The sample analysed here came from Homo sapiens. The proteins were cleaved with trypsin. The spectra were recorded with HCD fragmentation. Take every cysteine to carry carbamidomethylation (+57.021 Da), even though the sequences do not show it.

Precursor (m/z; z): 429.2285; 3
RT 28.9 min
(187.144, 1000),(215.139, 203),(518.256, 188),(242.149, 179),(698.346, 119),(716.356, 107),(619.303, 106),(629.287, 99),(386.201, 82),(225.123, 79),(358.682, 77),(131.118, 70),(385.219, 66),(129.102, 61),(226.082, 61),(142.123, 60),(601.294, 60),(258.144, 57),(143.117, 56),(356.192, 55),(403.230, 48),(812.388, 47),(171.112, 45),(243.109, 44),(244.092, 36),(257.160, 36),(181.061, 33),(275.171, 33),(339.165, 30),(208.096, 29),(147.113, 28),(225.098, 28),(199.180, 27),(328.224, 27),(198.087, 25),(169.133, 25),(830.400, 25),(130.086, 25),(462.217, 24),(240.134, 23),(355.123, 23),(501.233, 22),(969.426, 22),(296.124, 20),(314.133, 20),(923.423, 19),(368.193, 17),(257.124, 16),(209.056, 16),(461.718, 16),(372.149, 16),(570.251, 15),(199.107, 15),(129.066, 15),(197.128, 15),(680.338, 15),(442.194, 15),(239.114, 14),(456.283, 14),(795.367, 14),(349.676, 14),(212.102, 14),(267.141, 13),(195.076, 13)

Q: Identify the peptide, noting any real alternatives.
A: TIIQNPTDQQK - high, 99%

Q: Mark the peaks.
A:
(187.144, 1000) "a2",(215.139, 203) "b2",(518.256, 188) "y4",(242.149, 179) "int. IQ",(698.346, 119) "y6-H2O",(716.356, 107) "y6",(619.303, 106) "y5",(629.287, 99) "unknown",(386.201, 82) "y3-NH3",(225.123, 79) "unknown",(358.682, 77) "y6^2",(131.118, 70) "unknown",(385.219, 66) "y3-H2O",(129.102, 61) "y1-H2O",(226.082, 61) "unknown",(142.123, 60) "unknown",(601.294, 60) "y5-H2O",(258.144, 57) "y2-NH3",(143.117, 56) "unknown",(356.192, 55) "int. IQN",(403.230, 48) "y3",(812.388, 47) "y7-H2O",(171.112, 45) "int. PT-CO",(243.109, 44) "int. QN",(244.092, 36) "int. DQ",(257.160, 36) "y2-H2O",(181.061, 33) "unknown",(275.171, 33) "y2",(339.165, 30) "unknown",(208.096, 29) "unknown",(147.113, 28) "y1",(225.098, 28) "unknown",(199.180, 27) "unknown",(328.224, 27) "b3",(198.087, 25) "unknown",(169.133, 25) "unknown",(830.400, 25) "y7",(130.086, 25) "y1-NH3",(462.217, 24) "unknown",(240.134, 23) "unknown",(355.123, 23) "unknown",(501.233, 22) "y4-NH3",(969.426, 22) "unknown",(296.124, 20) "int. PTD-H2O",(314.133, 20) "int. PTD",(923.423, 19) "unknown",(368.193, 17) "unknown",(257.124, 16) "int. QQ",(209.056, 16) "unknown",(461.718, 16) "unknown",(372.149, 16) "int. DQQ",(570.251, 15) "int. PTDQQ",(199.107, 15) "int. PT",(129.066, 15) "unknown",(197.128, 15) "b2-H2O",(680.338, 15) "unknown",(442.194, 15) "int. PTDQ",(239.114, 14) "unknown",(456.283, 14) "b4",(795.367, 14) "unknown",(349.676, 14) "y6-H2O^2",(212.102, 14) "int. NP",(267.141, 13) "unknown",(195.076, 13) "unknown"

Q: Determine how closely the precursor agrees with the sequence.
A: The expected m/z is 429.2297, making the error -2.9 ppm.

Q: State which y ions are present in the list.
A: y1, y2, y3, y4, y5, y6 and y7.